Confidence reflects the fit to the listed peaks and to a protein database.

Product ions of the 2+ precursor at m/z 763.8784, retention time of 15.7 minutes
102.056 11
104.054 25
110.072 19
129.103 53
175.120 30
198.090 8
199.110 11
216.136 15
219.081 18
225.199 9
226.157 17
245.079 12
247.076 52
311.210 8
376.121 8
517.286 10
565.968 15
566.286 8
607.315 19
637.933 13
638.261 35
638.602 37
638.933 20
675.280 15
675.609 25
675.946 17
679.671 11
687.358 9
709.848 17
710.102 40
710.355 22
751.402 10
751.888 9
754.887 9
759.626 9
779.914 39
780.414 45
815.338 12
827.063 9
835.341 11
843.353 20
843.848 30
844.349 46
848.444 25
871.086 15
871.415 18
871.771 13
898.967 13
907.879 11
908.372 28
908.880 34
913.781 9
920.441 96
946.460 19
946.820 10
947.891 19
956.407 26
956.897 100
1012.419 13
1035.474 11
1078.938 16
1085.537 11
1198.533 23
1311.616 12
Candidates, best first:
1. SKLYDPGFSHGYR	90%
Chemical formula: C70H99N19O20
Precursor mass error: +7.1 ppm
Source protein: Cobalt-precorrin-4 C(11)-methyltransferase (DEACI_2575, A0A8S0WPG7)
Precursor neutral mass: 1525.742 Da
Annotation:
- imm. H, 110.072
- y1, 175.120
- b2-17, 199.110
- b2, 216.136
- b3-18, 311.210
- b5, 607.315
- precursor-18(2+), 754.887
- y8, 920.441
- y9, 1035.474
- y10, 1198.533
- y11, 1311.616

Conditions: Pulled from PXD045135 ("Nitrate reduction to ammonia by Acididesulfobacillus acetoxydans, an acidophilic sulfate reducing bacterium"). The material is from Acididesulfobacillus acetoxydans. Sample details: strain: DSM 29876; material: cells; medium: anoxic basal medium with glycerol and yeast extract; time: mid-exponential phase; treatment: sulfate as electron acceptor (20 mM sulfate). Protease used: trypsin. Instrument used: Orbitrap Exploris 480. Fragmentation used: HCD.